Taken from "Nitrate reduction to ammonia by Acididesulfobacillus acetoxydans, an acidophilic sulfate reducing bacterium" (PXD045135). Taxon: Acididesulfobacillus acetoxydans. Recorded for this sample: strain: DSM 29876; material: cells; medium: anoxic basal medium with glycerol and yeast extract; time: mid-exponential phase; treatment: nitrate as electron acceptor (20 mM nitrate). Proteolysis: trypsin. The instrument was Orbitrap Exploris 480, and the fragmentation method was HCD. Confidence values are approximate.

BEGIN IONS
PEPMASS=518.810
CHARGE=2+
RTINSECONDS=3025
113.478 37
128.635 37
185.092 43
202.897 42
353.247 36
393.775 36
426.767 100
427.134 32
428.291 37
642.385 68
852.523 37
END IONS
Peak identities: 185.09 -> b2, 426.77 -> y8++, 428.29 -> y4, 642.39 -> y6, 852.52 -> y8
Rank 1: PSPLDVPAIK [0.75]
Measured neutral mass: 1035.605 Da